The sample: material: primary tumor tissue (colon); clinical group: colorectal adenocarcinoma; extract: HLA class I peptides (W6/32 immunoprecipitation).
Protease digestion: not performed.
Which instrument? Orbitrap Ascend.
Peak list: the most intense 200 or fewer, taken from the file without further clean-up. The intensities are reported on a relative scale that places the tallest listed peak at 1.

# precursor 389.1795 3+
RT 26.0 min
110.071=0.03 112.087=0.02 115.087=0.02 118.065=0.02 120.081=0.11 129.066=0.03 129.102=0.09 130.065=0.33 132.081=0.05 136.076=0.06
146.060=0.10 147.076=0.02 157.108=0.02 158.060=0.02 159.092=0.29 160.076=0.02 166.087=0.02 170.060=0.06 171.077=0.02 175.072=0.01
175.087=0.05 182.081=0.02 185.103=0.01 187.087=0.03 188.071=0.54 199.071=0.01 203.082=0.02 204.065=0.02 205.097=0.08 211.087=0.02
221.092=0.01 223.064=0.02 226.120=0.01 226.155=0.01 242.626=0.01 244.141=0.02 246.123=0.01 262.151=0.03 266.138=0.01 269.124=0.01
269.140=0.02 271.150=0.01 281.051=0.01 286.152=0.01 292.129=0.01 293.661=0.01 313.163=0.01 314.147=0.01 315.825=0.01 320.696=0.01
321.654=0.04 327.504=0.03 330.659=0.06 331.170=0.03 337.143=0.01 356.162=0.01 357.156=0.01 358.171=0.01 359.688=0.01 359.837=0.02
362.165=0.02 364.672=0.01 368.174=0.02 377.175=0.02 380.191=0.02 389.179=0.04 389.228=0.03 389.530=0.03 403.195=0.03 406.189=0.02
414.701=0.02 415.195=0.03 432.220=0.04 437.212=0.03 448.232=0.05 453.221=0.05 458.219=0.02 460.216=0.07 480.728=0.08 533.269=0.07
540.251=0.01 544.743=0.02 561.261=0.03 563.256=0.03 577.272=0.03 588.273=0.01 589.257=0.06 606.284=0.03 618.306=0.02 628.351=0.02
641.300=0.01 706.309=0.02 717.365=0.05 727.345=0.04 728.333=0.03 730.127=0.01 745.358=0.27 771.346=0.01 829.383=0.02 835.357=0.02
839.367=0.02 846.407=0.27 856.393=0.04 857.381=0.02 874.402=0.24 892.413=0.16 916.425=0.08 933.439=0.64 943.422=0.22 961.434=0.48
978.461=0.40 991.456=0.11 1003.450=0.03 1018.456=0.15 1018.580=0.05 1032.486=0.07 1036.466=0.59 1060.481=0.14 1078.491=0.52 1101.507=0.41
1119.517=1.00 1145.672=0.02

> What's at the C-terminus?
That is tryptophan (W).

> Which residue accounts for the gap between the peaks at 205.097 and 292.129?
The residue mass of serine (S) is 87.032, which matches the gap of 87.032.

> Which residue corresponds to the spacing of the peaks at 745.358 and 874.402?
The spacing comes out at 129.044. That corresponds to glutamate (E), residue mass 129.043.

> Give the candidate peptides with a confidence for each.
SSREERESW
Confidence: 0.99

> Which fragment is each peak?
imm(R-NH3) 112.087; a2+ 147.076; imm(W) 159.092; b2+ 175.072; y1-H2O+ 187.087; y1+ 205.097; y2+ 292.129; b3-H2O+ 313.163; b3-NH3+ 314.147; b3+ 331.170; b6-NH3++ 364.672; precursor+++ 389.179; REE internal 415.195; a4+ 432.220; b4+ 460.216; a5+ 561.261; y4+ 577.272; b5+ 589.257; y5+ 706.309; a6+ 717.365; b6-H2O+ 727.345; b6-NH3+ 728.333; b6+ 745.358; y6+ 835.357; a7+ 846.407; b7-H2O+ 856.393; b7-NH3+ 857.381; b7+ 874.402; a8+ 933.439; b8-H2O+ 943.422; b8+ 961.434; y7+ 991.456; y8-H2O+ 1060.481; y8+ 1078.491

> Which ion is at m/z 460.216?
m/z: 460.216 | Ion: b4+ | Description: the first 4 residues (SSRE), charge 1+

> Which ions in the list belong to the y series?
y1, y2, y4, y5, y6, y7 and y8.

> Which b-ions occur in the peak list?
b2, b3, b4, b5, b6, b7 and b8.